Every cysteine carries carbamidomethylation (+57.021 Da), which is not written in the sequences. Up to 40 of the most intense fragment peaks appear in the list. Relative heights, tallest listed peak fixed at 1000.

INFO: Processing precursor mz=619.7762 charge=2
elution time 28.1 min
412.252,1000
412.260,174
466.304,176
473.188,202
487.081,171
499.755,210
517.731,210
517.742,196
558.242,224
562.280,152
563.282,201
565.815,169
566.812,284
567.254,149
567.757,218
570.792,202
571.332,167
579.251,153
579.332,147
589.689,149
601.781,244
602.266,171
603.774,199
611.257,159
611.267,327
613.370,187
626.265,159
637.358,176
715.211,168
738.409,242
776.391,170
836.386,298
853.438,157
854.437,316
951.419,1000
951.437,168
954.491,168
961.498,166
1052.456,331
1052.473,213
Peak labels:
412.252,y4
517.731,y10-H2O 2+
570.792,p-H3PO4 2+
579.251,y5
611.267,p-NH3 2+
738.409,y8-H3PO4
836.386,y8
853.438,y9-H3PO4
951.419,y9
954.491,y10-H3PO4
1052.473,y10
Ranked matches:
  WTDGSLS(ph)PPAK (high)
Elemental formula: C52H80N13O20P
Error: -0.1 ppm
Share of listed intensity explained: 41%
Bond coverage: 5 of 10
Taxon: Homo sapiens

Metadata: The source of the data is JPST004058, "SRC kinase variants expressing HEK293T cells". The sample is from Homo sapiens. Recorded for this sample: strain: HEK293T; material: cell lysate; extract: TiO2 phosphopeptide enrichment. The enzyme used for digestion was trypsin.